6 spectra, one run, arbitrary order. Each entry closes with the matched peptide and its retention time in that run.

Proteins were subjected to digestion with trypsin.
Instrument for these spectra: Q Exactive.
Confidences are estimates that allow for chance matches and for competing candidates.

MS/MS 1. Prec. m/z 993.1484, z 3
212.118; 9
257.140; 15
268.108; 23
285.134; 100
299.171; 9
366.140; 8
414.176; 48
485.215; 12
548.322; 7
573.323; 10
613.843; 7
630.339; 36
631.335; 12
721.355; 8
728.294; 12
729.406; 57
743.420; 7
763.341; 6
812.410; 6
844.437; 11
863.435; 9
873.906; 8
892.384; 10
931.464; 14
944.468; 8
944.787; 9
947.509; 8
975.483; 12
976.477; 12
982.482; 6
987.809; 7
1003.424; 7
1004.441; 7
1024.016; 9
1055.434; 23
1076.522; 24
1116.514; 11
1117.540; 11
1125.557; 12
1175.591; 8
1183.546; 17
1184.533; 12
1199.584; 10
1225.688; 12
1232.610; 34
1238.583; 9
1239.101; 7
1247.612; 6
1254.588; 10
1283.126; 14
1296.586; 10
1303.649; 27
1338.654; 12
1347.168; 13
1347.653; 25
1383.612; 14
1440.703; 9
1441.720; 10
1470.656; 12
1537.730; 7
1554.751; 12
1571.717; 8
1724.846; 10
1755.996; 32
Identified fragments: 630.339 (y6), 729.406 (y7), 844.437 (y8), 975.483 (y9), 1076.522 (y10), 1175.591 (y11), 1232.610 (y12), 1303.649 (y13), 1440.703 (y14), 1554.751 (y15), 1724.846 (y17), 931.464 (y18++), 1125.557 (y22++), 1347.168 (y26++), 285.134 (b2), 414.176 (b3), 485.215 (b4), 728.294 (b6), 1003.424 (b9), 1116.514 (b10), 1537.730 (b14), 1238.583 (y24-NH3++), 1338.654 (y26-NH3++), 257.140 (a2)
Call: FHEAQDGFAIHGINHAGVTMDVPAMVGR
Certainty: 0.99
Recorded at 37.0 min

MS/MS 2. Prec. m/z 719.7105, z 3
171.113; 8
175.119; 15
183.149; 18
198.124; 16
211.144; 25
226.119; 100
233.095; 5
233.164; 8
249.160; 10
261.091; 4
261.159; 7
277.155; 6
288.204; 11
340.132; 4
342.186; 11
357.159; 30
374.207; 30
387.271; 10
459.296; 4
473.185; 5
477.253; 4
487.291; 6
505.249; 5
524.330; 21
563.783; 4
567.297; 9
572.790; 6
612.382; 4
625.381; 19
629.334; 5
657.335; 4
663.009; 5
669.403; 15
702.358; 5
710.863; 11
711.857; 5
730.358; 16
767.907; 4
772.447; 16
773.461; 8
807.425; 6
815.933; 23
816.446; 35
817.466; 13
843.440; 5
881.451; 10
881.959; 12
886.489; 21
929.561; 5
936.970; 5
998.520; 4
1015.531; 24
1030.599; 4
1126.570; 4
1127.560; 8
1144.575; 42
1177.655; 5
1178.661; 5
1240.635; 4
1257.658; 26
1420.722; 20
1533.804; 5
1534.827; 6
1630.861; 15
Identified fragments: 175.119 (y1), 288.204 (y2), 387.271 (y3), 524.330 (y4), 625.381 (y5), 772.447 (y6), 886.489 (y7), 1015.531 (y8), 1144.575 (y9), 572.790 (y9++), 1257.658 (y10), 629.334 (y10++), 1420.722 (y11), 710.863 (y11++), 1533.804 (y12), 1630.861 (y13), 815.933 (y13++), 881.451 (y14++), 663.009 (y16+++), 171.113 (b2), 1126.570 (y9-H2O), 563.783 (y9-H2O++), 1240.635 (y10-NH3), 702.358 (y11-NH3++), 807.425 (y13-NH3++), 936.970 (y15-NH3++), 183.149 (internal PL-CO), 198.124 (internal PQ-CO), 211.144 (internal PL), 226.119 (internal PQ), 249.160 (internal LY-CO), 277.155 (internal LY), 342.186 (internal MPL), 357.159 (internal PQM), 374.207 (internal PLY), 487.291 (internal PLYI), 505.249 (internal MPLY), 567.297 (internal PQMPL), 730.358 (internal PQMPLY), 881.959 (y14++ iso1)
Call: VAPQMPLYIEENFTHVLR
Certainty: 0.99
Recorded at 52.8 min

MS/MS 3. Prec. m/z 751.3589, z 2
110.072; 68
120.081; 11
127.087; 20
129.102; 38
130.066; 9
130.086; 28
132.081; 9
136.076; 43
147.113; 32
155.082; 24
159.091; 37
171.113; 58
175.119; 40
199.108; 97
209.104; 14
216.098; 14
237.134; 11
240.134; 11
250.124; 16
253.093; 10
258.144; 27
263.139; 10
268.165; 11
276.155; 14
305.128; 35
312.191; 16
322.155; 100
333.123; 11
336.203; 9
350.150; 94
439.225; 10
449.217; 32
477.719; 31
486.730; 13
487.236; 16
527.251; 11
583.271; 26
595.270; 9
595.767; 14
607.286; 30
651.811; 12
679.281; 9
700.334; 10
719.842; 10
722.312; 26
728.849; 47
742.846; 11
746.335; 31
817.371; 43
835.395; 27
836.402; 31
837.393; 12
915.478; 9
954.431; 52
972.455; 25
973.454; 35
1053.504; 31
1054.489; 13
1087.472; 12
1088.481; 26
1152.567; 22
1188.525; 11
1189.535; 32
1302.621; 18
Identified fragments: 147.113 (y1), 276.155 (y2), 583.271 (y5), 746.335 (y6), 817.371 (y7), 954.431 (y8), 477.719 (y8++), 1053.504 (y9), 527.251 (y9++), 1152.567 (y10), 350.150 (b2), 449.217 (b3), 129.102 (y1-H2O), 130.086 (y1-NH3), 258.144 (y2-H2O), 322.155 (a2), 742.846 (p-NH3++), 209.104 (internal HA), 237.134 (internal VH), 263.139 (internal YV), 336.203 (internal VVH), 110.072 (immonium H), 136.076 (immonium Y), 159.091 (immonium W)
Call: WYVVHAYSGYEK
Certainty: 0.99
Recorded at 26.6 min

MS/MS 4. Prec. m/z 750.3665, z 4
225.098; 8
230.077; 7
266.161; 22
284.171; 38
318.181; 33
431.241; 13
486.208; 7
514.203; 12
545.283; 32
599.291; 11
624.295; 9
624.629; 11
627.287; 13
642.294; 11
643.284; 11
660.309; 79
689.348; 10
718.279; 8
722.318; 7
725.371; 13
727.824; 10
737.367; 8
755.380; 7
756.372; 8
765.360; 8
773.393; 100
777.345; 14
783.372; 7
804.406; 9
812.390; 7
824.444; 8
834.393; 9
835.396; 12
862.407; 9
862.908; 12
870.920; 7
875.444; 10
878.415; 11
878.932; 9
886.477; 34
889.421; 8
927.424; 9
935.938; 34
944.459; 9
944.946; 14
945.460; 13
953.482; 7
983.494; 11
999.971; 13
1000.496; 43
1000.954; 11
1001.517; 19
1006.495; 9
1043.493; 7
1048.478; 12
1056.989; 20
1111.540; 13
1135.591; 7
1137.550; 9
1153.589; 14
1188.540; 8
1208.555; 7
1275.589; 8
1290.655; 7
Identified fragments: 284.171 (y2), 431.241 (y3), 545.283 (y4), 660.309 (y5), 773.393 (y6), 886.477 (y7), 1137.550 (y19++), 318.181 (b3), 725.371 (b7), 824.444 (b8), 953.482 (b9), 1153.589 (b11), 1290.655 (b12), 689.348 (b13++), 935.938 (b17++), 624.295 (b17+++), 999.971 (b18++), 1056.989 (b19++), 266.161 (y2-H2O), 642.294 (y5-H2O), 643.284 (y5-NH3), 755.380 (y6-H2O), 756.372 (y6-NH3), 983.494 (y8-NH3), 1135.591 (b11-H2O), 927.424 (b17-NH3++), 1048.478 (b19-NH3++), 225.098 (internal HS), 230.077 (internal ND), 514.203 (internal DNFH), 624.629 (b17+++ iso1)
Call: FGIVNGHVETVHSYTNDQNLIDNFHK
Certainty: 0.99
Recorded at 33.5 min

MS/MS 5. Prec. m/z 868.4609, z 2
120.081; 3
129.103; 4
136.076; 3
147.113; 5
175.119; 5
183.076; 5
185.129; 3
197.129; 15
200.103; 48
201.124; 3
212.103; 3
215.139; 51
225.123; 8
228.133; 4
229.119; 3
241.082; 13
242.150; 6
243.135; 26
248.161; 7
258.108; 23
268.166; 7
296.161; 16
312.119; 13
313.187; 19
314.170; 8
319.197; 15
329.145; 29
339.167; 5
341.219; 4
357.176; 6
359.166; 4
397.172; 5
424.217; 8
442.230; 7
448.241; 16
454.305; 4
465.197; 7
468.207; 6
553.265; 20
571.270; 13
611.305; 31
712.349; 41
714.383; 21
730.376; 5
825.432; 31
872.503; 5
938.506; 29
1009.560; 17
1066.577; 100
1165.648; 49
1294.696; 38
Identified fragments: 147.113 (y1), 248.161 (y2), 319.197 (y3), 448.241 (y4), 611.305 (y5), 712.349 (y6), 825.432 (y7), 938.506 (y8), 1009.560 (y9), 1066.577 (y10), 1165.648 (y11), 1294.696 (y12), 243.135 (b2), 314.170 (b3), 442.230 (b4), 571.270 (b5), 129.103 (y1-H2O), 225.123 (b2-H2O), 296.161 (b3-H2O), 424.217 (b4-H2O), 553.265 (b5-H2O), 215.139 (a2), 185.129 (internal LA), 200.103 (internal AQ), 201.124 (internal EV-CO), 228.133 (internal VGA), 229.119 (internal EV), 242.150 (internal GAL), 258.108 (internal QE), 313.187 (internal LAQ), 329.145 (internal AQE), 339.167 (internal QEV-H2O), 341.219 (internal VGAL), 357.176 (internal QEV), 465.197 (internal TYEA), 136.076 (immonium Y)
Call: ELAQEVGALLTYEATK
Certainty: 0.99
Recorded at 54.1 min

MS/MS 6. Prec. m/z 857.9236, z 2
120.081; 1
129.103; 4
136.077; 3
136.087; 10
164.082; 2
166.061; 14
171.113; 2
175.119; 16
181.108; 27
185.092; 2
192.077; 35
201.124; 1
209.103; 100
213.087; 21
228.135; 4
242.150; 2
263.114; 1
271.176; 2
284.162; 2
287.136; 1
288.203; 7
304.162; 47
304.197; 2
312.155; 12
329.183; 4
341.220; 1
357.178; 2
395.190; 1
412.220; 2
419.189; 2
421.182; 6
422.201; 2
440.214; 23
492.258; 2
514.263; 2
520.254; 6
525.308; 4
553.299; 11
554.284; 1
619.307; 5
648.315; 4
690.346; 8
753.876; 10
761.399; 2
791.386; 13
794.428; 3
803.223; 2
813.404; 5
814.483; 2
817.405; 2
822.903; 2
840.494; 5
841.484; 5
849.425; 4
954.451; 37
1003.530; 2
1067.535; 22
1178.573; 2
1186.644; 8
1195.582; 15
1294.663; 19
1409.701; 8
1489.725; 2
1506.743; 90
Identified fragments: 175.119 (y1), 304.162 (y2), 419.189 (y3), 619.307 (y5), 690.346 (y6), 791.386 (y7), 954.451 (y8), 1067.535 (y9), 1195.582 (y10), 1294.663 (y11), 1409.701 (y12), 1506.743 (y13), 753.876 (y13++), 209.103 (b2), 421.182 (b4), 520.254 (b5), 648.315 (b6), 761.399 (b7), 287.136 (y2-NH3), 514.263 (y4-H2O), 1178.573 (y10-NH3), 1489.725 (y13-NH3), 813.404 (y14-H2O++), 181.108 (a2), 492.258 (a5), 185.092 (internal PD-CO), 201.124 (internal SI), 213.087 (internal PD), 228.135 (internal VQ), 242.150 (internal QI), 312.155 (internal PDV), 341.220 (internal VQI), 440.214 (internal PDVQ), 553.299 (internal PDVQI), 136.077 (immonium Y)
Call: AHPDVQIYTASIDER
Certainty: 0.99
Recorded at 25.8 min